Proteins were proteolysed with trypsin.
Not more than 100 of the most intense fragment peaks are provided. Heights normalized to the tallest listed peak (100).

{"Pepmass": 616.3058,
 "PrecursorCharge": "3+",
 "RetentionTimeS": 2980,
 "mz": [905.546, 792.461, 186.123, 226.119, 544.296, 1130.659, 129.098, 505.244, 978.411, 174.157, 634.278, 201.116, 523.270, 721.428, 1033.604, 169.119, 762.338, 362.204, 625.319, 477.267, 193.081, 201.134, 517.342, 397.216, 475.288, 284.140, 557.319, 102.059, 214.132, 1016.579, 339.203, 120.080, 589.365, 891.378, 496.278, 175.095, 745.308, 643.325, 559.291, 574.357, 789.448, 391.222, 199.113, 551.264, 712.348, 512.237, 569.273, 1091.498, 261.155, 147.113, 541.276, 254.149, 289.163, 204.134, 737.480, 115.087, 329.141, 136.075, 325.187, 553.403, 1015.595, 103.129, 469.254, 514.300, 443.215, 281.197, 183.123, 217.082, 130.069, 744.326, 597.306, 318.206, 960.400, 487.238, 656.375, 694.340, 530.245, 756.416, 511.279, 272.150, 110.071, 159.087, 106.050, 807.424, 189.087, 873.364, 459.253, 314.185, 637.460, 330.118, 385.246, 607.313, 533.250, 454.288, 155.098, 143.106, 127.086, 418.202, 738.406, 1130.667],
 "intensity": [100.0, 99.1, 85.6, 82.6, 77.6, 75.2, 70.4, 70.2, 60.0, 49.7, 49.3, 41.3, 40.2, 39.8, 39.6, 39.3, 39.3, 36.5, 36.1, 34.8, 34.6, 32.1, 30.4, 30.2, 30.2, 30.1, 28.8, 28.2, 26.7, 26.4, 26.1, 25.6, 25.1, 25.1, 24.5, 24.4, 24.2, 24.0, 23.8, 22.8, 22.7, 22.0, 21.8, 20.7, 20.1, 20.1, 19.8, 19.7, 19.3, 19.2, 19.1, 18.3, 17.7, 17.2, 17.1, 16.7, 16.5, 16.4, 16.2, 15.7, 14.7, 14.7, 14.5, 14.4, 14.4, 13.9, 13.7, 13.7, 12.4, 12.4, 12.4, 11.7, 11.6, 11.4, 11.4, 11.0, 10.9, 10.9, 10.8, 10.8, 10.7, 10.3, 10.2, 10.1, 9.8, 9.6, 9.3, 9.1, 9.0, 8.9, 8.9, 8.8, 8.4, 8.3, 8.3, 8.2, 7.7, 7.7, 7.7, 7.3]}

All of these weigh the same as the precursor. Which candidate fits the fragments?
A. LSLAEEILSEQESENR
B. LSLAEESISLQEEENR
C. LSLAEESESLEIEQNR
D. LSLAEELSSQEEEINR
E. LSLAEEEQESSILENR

A, that is, LSLAEEILSEQESENR.

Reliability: near certain
Fragment assignments:
| m/z | ion |
|---|---|
| 289.16 | y2 |
| 385.25 | b4 |
| 418.20 | y3 |
| 496.28 | b5-H2O |
| 505.24 | y4 |
| 625.32 | b6-H2O |
| 634.28 | y5 |
| 643.33 | b6 |
| 738.41 | b7-H2O |
| 744.33 | y6-H2O |
| 745.31 | y6-NH3 |
| 756.42 | b7 |
| 762.34 | y6 |
| 873.36 | y7-H2O |
| 891.38 | y7 |
| 960.40 | y8-H2O |
| 978.41 | y8 |
| 1091.50 | y9 |
Likely co-fragmented peptide: VPQIAFVITGGK (2+, m/z 615.37): y1 147.11, y2 204.13, y3 261.16, b3 325.19, y4 362.20, y5 475.29, y6 574.36, b6 656.38, y7 721.43, y8 792.46, y9 905.55, y10 1033.60, y11 1130.66